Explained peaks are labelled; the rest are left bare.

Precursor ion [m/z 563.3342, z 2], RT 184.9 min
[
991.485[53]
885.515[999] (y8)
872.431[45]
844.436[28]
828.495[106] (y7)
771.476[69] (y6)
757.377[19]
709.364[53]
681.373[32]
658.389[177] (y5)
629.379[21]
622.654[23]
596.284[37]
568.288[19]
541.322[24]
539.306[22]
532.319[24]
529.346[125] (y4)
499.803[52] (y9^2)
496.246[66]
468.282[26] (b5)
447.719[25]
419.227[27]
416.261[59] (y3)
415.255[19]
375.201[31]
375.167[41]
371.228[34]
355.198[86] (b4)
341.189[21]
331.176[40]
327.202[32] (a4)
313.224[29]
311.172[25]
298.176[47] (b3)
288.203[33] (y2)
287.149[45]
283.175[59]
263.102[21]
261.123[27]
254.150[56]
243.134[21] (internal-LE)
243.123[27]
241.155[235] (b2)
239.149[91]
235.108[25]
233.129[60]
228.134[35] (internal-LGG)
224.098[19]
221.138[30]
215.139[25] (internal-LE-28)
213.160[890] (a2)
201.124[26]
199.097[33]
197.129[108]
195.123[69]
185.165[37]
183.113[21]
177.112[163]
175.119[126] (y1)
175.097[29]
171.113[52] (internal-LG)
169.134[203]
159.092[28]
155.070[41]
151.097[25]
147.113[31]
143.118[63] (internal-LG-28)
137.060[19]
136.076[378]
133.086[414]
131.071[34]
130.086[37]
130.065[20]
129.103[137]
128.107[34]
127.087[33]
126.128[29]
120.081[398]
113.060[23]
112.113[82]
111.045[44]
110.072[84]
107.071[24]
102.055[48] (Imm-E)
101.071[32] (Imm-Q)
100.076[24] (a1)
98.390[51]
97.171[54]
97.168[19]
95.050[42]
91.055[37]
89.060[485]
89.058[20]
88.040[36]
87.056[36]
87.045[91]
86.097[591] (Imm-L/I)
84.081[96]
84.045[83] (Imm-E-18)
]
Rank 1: (+26)-TLGGLEIQLR (0.80)
Precursor neutral mass: 1124.654 Da

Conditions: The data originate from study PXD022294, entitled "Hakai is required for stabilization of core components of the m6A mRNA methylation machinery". Organism: Drosophila melanogaster. The sample: strain: S2R+; material: cells; genotype: control knockdown (lacZ dsRNA). Peptides were generated by digestion with trypsin. Spectra were recorded on Q Exactive Plus using HCD fragmentation.